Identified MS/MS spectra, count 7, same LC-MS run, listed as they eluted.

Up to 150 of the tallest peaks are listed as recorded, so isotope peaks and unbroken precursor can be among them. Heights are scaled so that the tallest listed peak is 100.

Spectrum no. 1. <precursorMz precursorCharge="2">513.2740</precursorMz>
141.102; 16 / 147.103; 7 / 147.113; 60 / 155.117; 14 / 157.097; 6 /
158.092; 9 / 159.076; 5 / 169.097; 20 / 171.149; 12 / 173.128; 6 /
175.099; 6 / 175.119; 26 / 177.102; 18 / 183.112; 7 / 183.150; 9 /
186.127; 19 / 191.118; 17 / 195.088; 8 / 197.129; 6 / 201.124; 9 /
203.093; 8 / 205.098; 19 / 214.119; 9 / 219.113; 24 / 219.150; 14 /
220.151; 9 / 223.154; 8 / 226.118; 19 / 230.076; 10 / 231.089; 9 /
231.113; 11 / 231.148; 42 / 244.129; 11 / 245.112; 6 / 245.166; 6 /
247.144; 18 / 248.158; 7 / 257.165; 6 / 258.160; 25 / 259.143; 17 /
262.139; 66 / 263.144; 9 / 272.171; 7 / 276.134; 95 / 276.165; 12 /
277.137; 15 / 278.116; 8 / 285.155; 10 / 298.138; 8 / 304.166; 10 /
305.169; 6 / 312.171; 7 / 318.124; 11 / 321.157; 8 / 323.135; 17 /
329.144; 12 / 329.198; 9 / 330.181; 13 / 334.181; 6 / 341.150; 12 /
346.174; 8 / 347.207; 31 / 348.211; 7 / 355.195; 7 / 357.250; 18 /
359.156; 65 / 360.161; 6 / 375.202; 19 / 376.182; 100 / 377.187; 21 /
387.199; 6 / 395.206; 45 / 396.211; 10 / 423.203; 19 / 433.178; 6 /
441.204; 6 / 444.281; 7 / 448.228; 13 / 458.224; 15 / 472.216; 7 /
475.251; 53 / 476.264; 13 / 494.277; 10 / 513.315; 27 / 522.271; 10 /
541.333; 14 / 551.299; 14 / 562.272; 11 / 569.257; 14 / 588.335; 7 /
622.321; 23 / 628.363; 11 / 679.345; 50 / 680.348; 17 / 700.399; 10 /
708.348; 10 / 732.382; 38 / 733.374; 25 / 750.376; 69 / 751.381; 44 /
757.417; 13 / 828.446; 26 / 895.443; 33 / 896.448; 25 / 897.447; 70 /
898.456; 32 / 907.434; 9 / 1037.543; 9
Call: KFAGFVNDK (confidence 99%)
Modified residues: none
Calculated mass: 1024.5342 Da
Bond coverage: 8 of 8
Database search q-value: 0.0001
Protein match: Ribosomal eL28/Mak16 domain-containing protein (MMYC01_208763, A0A175VNZ2)
Taxon: Madurella mycetomatis
Fragment ions: y_1 at 147.11 | y_2 at 262.14 | y_3 at 376.18 | y_4 at 475.25 | y_5 at 622.32 | y_6 at 679.35 | y_7 at 750.38 | y_8 at 897.45 | b_3 at 347.21 | b_5 at 551.30 | y_2-H2O at 244.13 | y_2-NH3 at 245.11 | y_3-NH3 at 359.16 | y_4-NH3 at 458.22 | b_2-H2O at 258.16 | b_2-NH3 at 259.14 | b_3-H2O at 329.20 | b_3-NH3 at 330.18 | b_4-NH3 at 387.20 | GF-CO internal at 177.10 | FA-CO internal at 191.12 | GF internal at 205.10 | VN internal at 214.12 | FA internal at 219.11 | FV-CO internal at 219.15 | ND internal at 230.08 | FV internal at 247.14 | FAG internal at 276.13 | GFV internal at 304.17 | VND internal at 329.14 | AGFV internal at 375.20 | FAGF internal at 423.20 | y_2+i at 263.14 | FAG internal+i at 277.14 | b_3+i at 348.21 | y_3-NH3+i at 360.16 | y_3+i at 377.19 | y_6+i at 680.35 | y_7+i at 751.38 | y_8+i at 898.46

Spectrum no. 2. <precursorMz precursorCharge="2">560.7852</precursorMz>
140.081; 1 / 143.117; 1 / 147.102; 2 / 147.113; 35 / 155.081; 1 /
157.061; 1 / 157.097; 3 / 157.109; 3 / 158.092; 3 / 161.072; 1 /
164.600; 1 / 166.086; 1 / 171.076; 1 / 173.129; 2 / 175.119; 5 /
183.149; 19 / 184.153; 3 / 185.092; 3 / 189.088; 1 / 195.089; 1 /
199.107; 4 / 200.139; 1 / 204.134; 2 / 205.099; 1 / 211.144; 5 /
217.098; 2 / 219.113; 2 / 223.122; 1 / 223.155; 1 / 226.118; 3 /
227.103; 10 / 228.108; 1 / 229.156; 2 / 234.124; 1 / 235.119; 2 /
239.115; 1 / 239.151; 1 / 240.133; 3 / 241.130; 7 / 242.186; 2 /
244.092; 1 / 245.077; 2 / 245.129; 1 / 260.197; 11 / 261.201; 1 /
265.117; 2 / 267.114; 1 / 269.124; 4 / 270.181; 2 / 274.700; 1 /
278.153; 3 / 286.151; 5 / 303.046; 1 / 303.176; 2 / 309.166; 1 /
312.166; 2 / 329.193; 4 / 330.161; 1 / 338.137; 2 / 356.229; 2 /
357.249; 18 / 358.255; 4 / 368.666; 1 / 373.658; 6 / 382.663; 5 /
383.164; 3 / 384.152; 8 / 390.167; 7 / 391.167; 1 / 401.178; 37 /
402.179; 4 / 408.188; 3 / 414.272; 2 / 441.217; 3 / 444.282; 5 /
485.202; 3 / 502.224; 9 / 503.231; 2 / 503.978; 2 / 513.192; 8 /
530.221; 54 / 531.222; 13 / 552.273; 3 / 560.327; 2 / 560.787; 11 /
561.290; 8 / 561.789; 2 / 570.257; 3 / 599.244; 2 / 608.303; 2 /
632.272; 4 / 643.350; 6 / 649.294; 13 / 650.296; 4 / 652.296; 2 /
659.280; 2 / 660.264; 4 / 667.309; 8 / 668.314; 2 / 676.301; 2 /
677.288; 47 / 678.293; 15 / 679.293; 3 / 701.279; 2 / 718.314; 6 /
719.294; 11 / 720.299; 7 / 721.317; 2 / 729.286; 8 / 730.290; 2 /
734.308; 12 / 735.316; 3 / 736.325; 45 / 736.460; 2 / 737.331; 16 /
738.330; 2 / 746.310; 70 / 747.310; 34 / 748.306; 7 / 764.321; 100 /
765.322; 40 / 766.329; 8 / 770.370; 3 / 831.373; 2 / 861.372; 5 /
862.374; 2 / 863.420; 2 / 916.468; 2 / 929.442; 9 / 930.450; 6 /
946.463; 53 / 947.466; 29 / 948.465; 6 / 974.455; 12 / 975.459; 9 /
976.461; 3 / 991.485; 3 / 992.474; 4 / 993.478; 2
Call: REDEFSPLK (confidence 99%)
Modified residues: none
Calculated mass: 1119.5560 Da
Bond coverage: 7 of 8
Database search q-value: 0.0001
Protein match: UDP-N-acetylglucosamine diphosphorylase (MMYC01_204147, A0A175W8M9)
Taxon: Madurella mycetomatis
Fragment ions: y_1 at 147.11 | y_2 at 260.20 | y_3 at 357.25 | y_4 at 444.28 | b_2 at 286.15 | b_3 at 401.18 | b_4 at 530.22 | b_5 at 677.29 | b_6 at 764.32 | b_6^2 at 382.66 | b_7 at 861.37 | b_8 at 974.46 | y_2-H2O at 242.19 | b_2-NH3 at 269.12 | b_3-NH3 at 384.15 | b_4-NH3 at 513.19 | b_5-H2O at 659.28 | b_5-NH3 at 660.26 | b_6-H2O at 746.31 | b_6-H2O^2 at 373.66 | a_4 at 502.22 | a_5 at 649.29 | a_6 at 736.33 | a_8 at 946.46 | parent-NH3^2 at 552.27 | parent^2 at 560.79 | SP-CO internal at 157.10 | PL-CO internal at 183.15 | SP internal at 185.09 | PL internal at 211.14 | ED internal at 245.08 | PL-CO internal+i at 184.15 | y_2+i at 261.20 | y_3+i at 358.26 | b_6^2+i at 383.16 | b_3+i at 402.18 | a_4+i at 503.23 | b_4+i at 531.22 | parent^2+i at 561.29 | parent^2+2i at 561.79 | a_5+i at 650.30 | b_5+i at 678.29 | b_5+2i at 679.29 | a_6+i at 737.33 | a_6+2i at 738.33 | b_6-H2O+i at 747.31 | b_6-H2O+2i at 748.31 | b_6+i at 765.32 | b_6+2i at 766.33 | b_7+i at 862.37 | a_8+i at 947.47 | a_8+2i at 948.47 | b_8+i at 975.46 | b_8+2i at 976.46

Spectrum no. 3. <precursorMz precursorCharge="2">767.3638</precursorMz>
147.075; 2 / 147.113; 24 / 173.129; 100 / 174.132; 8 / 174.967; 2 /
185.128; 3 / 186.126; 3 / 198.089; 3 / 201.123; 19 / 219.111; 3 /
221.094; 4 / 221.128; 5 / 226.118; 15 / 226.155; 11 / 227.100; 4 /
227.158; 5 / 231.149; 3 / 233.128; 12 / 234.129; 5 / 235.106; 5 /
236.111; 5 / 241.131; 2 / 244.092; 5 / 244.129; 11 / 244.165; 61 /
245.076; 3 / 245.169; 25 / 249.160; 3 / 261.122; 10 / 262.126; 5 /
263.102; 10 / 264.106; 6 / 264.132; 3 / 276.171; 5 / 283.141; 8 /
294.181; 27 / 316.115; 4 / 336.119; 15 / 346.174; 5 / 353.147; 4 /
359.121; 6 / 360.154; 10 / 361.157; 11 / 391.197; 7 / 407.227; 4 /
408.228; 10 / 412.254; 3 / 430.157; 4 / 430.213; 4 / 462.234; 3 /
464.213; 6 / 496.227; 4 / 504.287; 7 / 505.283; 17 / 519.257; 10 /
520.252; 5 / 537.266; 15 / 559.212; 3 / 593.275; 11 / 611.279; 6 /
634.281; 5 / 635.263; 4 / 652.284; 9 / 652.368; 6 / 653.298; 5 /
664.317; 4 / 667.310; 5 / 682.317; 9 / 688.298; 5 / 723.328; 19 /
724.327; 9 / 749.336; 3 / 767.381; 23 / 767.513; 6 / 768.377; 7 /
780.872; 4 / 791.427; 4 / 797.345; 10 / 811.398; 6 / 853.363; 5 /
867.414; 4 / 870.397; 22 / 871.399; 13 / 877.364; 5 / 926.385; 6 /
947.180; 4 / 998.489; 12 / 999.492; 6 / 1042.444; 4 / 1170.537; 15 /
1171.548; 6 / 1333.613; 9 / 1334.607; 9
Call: SIYGDKFADENFK (confidence 99%)
Modified residues: none
Calculated mass: 1532.7147 Da
Bond coverage: 10 of 12
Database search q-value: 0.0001
Protein match: Peptidyl-prolyl cis-trans isomerase (MMYC01_205749, A0A175W0I4)
Taxon: Madurella mycetomatis
Fragment ions: y_1 at 147.11 | y_2 at 294.18 | y_3 at 408.23 | y_4 at 537.27 | y_5 at 652.28 | y_6 at 723.33 | y_7 at 870.40 | y_8 at 998.49 | y_10 at 1170.54 | y_11 at 1333.61 | y_11^2 at 667.31 | b_2 at 201.12 | b_6 at 664.32 | b_7 at 811.40 | y_2-H2O at 276.17 | y_3-NH3 at 391.20 | y_4-H2O at 519.26 | y_5-H2O at 634.28 | y_5-NH3 at 635.26 | y_7-NH3 at 853.36 | b_3-H2O at 346.17 | a_2 at 173.13 | FA internal at 219.11 | YG internal at 221.09 | EN internal at 244.09 | DK internal at 244.13 | DE internal at 245.08 | ADE internal at 316.12 | YGD internal at 336.12 | DEN internal at 359.12 | ADEN internal at 430.16 | DKFA internal at 462.23 | YGDK internal at 464.21 | a_2+i at 174.13 | y_6+i at 724.33 | y_7+i at 871.40 | y_8+i at 999.49 | y_10+i at 1171.55 | y_11+i at 1334.61

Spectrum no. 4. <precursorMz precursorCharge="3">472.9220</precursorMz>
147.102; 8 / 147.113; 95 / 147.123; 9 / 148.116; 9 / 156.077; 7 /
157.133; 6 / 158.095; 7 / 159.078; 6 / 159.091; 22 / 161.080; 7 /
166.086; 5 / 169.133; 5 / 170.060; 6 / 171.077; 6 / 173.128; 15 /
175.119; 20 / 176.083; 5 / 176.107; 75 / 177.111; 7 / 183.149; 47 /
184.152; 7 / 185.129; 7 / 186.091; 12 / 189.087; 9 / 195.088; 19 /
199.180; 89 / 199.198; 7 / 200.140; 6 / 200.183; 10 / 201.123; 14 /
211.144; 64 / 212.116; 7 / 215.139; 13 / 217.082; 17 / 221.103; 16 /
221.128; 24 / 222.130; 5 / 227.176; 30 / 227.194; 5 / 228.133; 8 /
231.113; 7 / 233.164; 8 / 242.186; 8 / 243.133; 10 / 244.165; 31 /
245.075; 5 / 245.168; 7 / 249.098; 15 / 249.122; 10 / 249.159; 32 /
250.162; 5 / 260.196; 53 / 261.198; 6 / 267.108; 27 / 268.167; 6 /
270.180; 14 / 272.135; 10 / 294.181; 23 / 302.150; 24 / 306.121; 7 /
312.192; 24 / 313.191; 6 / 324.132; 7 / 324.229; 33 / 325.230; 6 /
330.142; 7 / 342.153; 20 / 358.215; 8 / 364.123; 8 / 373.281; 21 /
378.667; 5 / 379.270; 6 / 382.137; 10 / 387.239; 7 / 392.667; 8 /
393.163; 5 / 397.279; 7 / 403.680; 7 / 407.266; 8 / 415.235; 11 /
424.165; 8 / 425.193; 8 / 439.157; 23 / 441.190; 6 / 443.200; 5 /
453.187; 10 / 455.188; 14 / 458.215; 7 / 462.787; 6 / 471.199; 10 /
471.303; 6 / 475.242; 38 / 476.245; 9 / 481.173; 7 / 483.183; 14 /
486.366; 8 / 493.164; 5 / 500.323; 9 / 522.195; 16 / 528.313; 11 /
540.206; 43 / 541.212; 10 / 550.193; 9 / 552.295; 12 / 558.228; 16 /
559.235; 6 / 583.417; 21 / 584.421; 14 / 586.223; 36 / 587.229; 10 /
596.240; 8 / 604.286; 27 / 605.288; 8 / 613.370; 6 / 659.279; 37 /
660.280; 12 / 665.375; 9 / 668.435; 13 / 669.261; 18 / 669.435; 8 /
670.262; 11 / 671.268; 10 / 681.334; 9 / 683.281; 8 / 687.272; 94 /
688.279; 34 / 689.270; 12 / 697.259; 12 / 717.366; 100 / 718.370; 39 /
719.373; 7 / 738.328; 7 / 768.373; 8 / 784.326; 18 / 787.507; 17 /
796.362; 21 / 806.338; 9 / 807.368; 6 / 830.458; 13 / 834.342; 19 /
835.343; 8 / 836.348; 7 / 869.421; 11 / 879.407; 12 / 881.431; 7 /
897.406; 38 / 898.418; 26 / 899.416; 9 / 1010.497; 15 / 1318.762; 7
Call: FTDEHGFPIIIK (confidence 99%)
Modified residues: none
Calculated mass: 1415.7449 Da
Bond coverage: 9 of 11
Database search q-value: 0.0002
Protein match: Pyruvate carboxylase (MMYC01_202948, A0A175WCZ7)
Taxon: Madurella mycetomatis
Fragment ions: y_1 at 147.11 | y_2 at 260.20 | y_3 at 373.28 | y_4 at 486.37 | y_5 at 583.42 | y_7 at 787.51 | y_8^2 at 462.79 | b_2 at 249.12 | b_6 at 687.27 | b_7 at 834.34 | y_2-H2O at 242.19 | b_2-H2O at 231.11 | b_6-H2O at 669.26 | a_2 at 221.13 | a_6 at 659.28 | y_1+i at 148.12 | a_2+i at 222.13 | y_2+i at 261.20 | y_5+i at 584.42 | a_6+i at 660.28 | b_6-H2O+i at 670.26 | b_6+i at 688.28 | b_7+i at 835.34 | b_7+2i at 836.35

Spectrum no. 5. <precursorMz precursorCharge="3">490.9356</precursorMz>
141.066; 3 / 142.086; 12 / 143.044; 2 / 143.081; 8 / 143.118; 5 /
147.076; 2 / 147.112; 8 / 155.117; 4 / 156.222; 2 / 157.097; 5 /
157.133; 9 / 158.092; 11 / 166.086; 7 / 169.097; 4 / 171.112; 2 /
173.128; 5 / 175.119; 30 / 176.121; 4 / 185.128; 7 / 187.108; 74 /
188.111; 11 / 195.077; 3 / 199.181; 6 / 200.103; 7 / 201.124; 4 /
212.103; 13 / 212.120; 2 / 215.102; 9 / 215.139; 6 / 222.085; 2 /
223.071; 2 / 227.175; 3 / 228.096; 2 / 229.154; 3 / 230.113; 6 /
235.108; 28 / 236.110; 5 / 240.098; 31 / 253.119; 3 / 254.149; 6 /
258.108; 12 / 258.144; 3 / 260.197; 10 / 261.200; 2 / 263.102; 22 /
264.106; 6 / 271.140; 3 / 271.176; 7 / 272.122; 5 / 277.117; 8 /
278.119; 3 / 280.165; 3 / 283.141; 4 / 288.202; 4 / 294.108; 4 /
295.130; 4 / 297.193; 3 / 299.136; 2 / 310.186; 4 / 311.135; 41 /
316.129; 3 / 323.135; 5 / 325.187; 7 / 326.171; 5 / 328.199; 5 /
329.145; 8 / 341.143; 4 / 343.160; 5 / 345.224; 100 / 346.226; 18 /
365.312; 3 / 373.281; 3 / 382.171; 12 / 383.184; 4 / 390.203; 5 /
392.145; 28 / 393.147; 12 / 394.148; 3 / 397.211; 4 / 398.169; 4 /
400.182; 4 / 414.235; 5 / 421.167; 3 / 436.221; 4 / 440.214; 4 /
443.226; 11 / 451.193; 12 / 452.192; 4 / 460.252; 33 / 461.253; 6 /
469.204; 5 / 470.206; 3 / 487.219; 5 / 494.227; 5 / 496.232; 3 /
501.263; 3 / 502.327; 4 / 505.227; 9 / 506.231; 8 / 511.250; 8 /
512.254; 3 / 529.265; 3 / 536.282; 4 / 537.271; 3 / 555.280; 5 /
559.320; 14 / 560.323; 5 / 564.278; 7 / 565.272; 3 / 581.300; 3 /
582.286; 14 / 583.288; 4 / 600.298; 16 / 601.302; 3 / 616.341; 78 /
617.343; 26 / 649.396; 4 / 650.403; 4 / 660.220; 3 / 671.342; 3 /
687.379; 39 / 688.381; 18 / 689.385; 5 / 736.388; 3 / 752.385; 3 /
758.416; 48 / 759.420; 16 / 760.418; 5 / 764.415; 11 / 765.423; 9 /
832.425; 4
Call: EQAASLIAAGVDGLR (confidence 99%)
Modified residues: none
Calculated mass: 1469.7838 Da
Bond coverage: 13 of 14
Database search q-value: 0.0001
Protein match: Inosine-5'-monophosphate dehydrogenase (MMYC01_209257, A0A175VTH6)
Taxon: Madurella mycetomatis
Fragment ions: y_1 at 175.12 | y_2 at 288.20 | y_3 at 345.22 | y_4 at 460.25 | y_5 at 559.32 | y_5^2 at 280.17 | y_6 at 616.34 | y_7 at 687.38 | y_8 at 758.42 | b_2 at 258.11 | b_3 at 329.15 | b_4 at 400.18 | b_5 at 487.22 | b_6 at 600.30 | y_1-NH3 at 158.09 | y_2-NH3 at 271.18 | y_3-NH3 at 328.20 | y_4-NH3 at 443.23 | b_2-H2O at 240.10 | b_3-H2O at 311.14 | b_4-H2O at 382.17 | b_5-H2O at 469.20 | b_6-H2O at 582.29 | a_2 at 230.11 | AA internal at 143.08 | GL-CO internal at 143.12 | GV internal at 157.10 | IA-CO internal at 157.13 | GL internal at 171.11 | SL-CO internal at 173.13 | IA internal at 185.13 | VD-CO internal at 187.11 | LI-CO internal at 199.18 | QA internal at 200.10 | SL internal at 201.12 | VD internal at 215.10 | LI internal at 227.18 | QAA internal at 271.14 | GVD internal at 272.12 | AGVD internal at 343.16 | y_1+i at 176.12 | VD-CO internal+i at 188.11 | y_3+i at 346.23 | y_4+i at 461.25 | b_5-H2O+i at 470.21 | y_5+i at 560.32 | b_6-H2O+i at 583.29 | b_6+i at 601.30 | y_6+i at 617.34 | y_7+i at 688.38 | y_7+2i at 689.39 | y_8+i at 759.42 | y_8+2i at 760.42

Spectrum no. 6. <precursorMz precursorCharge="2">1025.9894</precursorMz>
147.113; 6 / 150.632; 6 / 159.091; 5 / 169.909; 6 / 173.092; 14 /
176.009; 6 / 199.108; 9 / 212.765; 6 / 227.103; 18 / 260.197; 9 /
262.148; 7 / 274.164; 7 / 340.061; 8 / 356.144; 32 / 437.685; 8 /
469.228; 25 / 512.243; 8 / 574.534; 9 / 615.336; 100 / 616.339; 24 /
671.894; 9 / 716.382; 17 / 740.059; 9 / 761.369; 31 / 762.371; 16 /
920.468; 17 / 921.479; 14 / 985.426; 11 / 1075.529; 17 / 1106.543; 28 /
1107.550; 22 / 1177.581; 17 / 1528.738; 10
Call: ATTGDGSGNLAWGFTPEELK (confidence 90%)
Modified residues: none
Calculated mass: 2049.9643 Da
Bond coverage: 8 of 19
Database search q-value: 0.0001
Protein match: Uncharacterized protein (MMYC01_205366, A0A175W3H1)
Taxon: Madurella mycetomatis
Fragment ions: y_1 at 147.11 | y_2 at 260.20 | y_5 at 615.34 | y_6 at 716.38 | y_8 at 920.47 | y_9 at 1106.54 | y_10 at 1177.58 | b_2 at 173.09 | TP internal at 199.11 | PE internal at 227.10 | PEE internal at 356.14 | PEEL internal at 469.23 | W immonium at 159.09 | y_5+i at 616.34 | y_8+i at 921.48 | y_9+i at 1107.55

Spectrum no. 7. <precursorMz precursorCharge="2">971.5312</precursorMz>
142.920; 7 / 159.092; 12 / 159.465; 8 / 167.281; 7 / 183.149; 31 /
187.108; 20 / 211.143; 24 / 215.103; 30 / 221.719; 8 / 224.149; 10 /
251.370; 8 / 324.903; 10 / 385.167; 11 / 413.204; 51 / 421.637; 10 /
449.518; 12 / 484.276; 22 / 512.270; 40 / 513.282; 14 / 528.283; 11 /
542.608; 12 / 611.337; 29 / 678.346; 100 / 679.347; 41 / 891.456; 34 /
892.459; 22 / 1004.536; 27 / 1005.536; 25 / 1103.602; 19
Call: DVLPLSDVVIGGVPTEGFK (confidence 90%)
Modified residues: none
Calculated mass: 1941.0459 Da
Bond coverage: 5 of 18
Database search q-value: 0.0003
Protein match: Methylenetetrahydrofolate dehydrogenase [NAD(+)] (MMYC01_209382, A0A175VQ60)
Taxon: Madurella mycetomatis
Fragment ions: y_6 at 678.35 | y_9 at 891.46 | y_10 at 1004.54 | y_11 at 1103.60 | b_2 at 215.10 | a_2 at 187.11 | LP-CO internal at 183.15 | LP internal at 211.14 | PLSD internal at 413.20 | PLSDV internal at 512.27 | PLSDVV internal at 611.34 | y_6+i at 679.35 | y_9+i at 892.46 | y_10+i at 1005.54

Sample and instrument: Sample: Madurella mycetomatis. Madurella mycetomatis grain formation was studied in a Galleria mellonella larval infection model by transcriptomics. Mycelia grown 7 days in iron-deplete medium, ground in liquid nitrogen, SDS lysis, FASP tryptic digest; 250 ng peptides on Dionex RSLCnano with Q Exactive, 2 h 13 min gradient, Top15 DDA; Proteome Discoverer search. Conditions of this sample: strain: MM55; material: mycelia; treatment: iron limitation; time: 7 days; medium: iron-deplete yeast nitrogen base with glucose and glutamine, pH 6.5; extract: SDS lysate, FASP tryptic digest. Peptides were generated by digestion with trypsin. These are HCD spectra acquired on Q Exactive.